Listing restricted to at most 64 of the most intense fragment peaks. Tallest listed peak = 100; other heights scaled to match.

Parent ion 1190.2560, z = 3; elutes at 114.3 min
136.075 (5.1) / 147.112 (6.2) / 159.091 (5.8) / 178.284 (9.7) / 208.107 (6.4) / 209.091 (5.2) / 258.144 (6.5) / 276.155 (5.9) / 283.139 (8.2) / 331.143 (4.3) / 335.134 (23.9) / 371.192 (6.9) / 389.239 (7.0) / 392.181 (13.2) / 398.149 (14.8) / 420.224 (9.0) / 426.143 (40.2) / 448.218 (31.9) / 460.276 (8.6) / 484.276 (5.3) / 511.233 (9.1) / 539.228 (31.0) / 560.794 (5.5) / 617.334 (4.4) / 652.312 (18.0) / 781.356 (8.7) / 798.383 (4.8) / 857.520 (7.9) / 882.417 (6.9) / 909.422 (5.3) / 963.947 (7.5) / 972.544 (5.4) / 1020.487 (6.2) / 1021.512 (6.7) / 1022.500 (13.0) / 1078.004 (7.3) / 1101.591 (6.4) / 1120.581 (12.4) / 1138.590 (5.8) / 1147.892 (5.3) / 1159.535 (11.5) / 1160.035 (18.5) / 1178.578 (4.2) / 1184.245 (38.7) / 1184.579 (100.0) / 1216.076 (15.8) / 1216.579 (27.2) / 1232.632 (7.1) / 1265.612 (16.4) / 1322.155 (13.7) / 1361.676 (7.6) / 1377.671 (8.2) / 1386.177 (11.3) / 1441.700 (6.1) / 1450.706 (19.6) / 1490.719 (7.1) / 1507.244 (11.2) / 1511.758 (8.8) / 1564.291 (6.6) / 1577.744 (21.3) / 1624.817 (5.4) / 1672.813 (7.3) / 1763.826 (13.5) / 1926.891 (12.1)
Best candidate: QPGC(cam)LLEQLVLYDIYWSEEMEDRLQALEK
Estimated probability: 90%
Not ruled out: none
Molecular formula: C159H246N38O51S2
Mass error: +5.5 ppm
Explained intensity: 83%
Bonds covered: 23 of 28
Taxon: Homo sapiens
Neutral mass: 3567.746 Da
Order not fixed by the main ion series: Q1-G3, C4-L5, R23-Q25
Fragment matches: 136.075 is imm(Y) | 147.112 is y1 | 159.091 is imm(W) | 208.107 is b2-H2O | 209.091 is b2-NH3 | 258.144 is y2-H2O | 276.155 is y2 | 283.139 is b3 | 331.143 is int GC(cam)L | 371.192 is int LEQ | 389.239 is y3 | 392.181 is int LYD | 426.143 is b4-NH3 | 460.276 is y4 | 484.276 is int LLEQ | 539.228 is b5-NH3 | 652.312 is b6-NH3 | 781.356 is b7-NH3 | 798.383 is b7 | 857.520 is y7 | 882.417 is y14^2 | 909.422 is b8-NH3 | 963.947 is y15^2 | 972.544 is y8 | 1020.487 is y16^2 | 1021.512 is b9-H2O | 1022.500 is b9-NH3 | 1078.004 is y17^2 | 1101.591 is y9 | 1120.581 is b10-H2O | 1138.590 is b10 | 1159.535 is y18^2 | 1160.035 is y18^2 iso1 | 1184.245 is prec-H2O^3 | 1184.579 is prec-NH3^3 | 1216.076 is y19^2 | 1216.579 is y19^2 iso1 | 1232.632 is y10 | 1265.612 is y20^2 | 1322.155 is y21^2 | 1361.676 is y11 | 1377.671 is y22-NH3^2 | 1386.177 is y22^2 | 1441.700 is y23-H2O^2 | 1450.706 is y23^2 | 1490.719 is y12 | 1507.244 is y24^2 | 1511.758 is b13-H2O | 1577.744 is y13 | 1763.826 is y14 | 1926.891 is y15

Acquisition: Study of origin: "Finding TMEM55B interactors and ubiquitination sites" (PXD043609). The biological source of the sample is Homo sapiens. Conditions of this sample: strain: U2OS; material: cells; genotype: overexpression of TMEM55B-GFP; extract: GFP immunoprecipitation, gel bands. Cleaved with trypsin. The instrument was Orbitrap Fusion Lumos, and the fragmentation method was HCD.